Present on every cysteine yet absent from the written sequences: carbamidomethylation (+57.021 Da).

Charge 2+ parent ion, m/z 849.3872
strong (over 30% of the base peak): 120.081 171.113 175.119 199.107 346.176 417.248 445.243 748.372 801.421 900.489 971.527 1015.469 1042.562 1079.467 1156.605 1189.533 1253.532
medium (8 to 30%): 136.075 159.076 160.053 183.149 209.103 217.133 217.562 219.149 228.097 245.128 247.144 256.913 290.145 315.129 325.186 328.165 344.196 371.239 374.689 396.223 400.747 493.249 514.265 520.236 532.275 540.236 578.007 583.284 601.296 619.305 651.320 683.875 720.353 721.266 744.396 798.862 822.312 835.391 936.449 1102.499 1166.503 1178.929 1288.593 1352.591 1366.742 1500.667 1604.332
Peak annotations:
346.18	b3
120.08	imm(F)
1253.53	y11
1189.53	y11-CH4SO
175.12	y1
1015.47	y9-CH4SO
445.24	b4
1079.47	b10
171.11	a2
199.11	b2
417.25	a4
245.13	internal PF
1166.50	y10
344.20	internal PFV
540.24	y9²⁺
720.35	y6
1102.50	y10-CH4SO
219.15	internal FV-CO
328.17	b3-H2O
1352.59	y12
290.15	y2
217.13	internal PF-CO
1288.59	y12-CH4SO
532.28	b5
520.24	y4
247.14	internal FV
619.31	b6
798.86	y14²⁺
514.27	b5-H2O
601.30	b6-H2O
Top candidate: TPFVSSPM[Oxidation]DTVTEDR
Reliability: 0.99
Mass error: -0.9 ppm
Share of listed intensity explained: 56%
From protein: Inosine-5'-monophosphate dehydrogenase (A0A0F7SXB9)
Residues: 71-85
Taxon: Phaffia rhodozyma
Further peaks fit a co-eluting peptide: SASSPLNAAVGGTNTPVR/2 at m/z 849.94, with b2 159.08, y3 371.24, y7 744.40, y8 801.42, y9 900.49, y10 971.53, y11 1042.56, y12 1156.61, y14 1366.74

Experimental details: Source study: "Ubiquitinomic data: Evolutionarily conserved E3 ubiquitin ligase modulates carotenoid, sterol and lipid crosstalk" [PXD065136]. Sample: Phaffia rhodozyma. The proteins were cleaved with trypsin. Instrument used: Q Exactive HF-X. Fragmentation used: HCD.